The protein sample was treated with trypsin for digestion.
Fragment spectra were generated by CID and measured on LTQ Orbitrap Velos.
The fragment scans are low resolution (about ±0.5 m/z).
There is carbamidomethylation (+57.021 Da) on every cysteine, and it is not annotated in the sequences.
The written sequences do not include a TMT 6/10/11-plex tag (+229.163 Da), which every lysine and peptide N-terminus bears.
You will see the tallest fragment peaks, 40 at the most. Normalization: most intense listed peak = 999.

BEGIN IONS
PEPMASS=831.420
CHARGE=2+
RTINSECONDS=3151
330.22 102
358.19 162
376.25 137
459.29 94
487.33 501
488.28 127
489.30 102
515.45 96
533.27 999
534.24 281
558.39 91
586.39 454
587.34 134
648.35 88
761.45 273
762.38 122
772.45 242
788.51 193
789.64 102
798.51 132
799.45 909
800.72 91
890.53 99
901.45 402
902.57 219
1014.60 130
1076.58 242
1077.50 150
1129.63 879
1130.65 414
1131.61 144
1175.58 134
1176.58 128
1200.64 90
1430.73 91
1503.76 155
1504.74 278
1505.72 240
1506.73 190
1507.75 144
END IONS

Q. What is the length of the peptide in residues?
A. Its length is 13 residues.

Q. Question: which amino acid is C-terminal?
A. It is arginine (R).

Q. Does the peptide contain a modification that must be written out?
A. Negative.

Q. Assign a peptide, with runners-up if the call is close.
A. GAEVWELDATEGR (near certain, 99%)

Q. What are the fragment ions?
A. a2+ 330.22, b2+ 358.19, a3+ 459.29, b3+ 487.33, b3+ isotope 488.28, y5+ 533.27, y5+ isotope 534.24, a4+ 558.39, b4+ 586.39, b4+ isotope 587.34, y6+ 648.35, y7+ 761.45, y7+ isotope 762.38, b5+ 772.45, y8+ 890.53, b6+ 901.45, b6+ isotope 902.57, b7+ 1014.60, y9+ 1076.58, y9+ isotope 1077.50, b8+ 1129.63, b8+ isotope 1130.65, y10+ 1175.58, b9+ 1200.64, b11+ 1430.73

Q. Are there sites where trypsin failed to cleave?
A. It has none.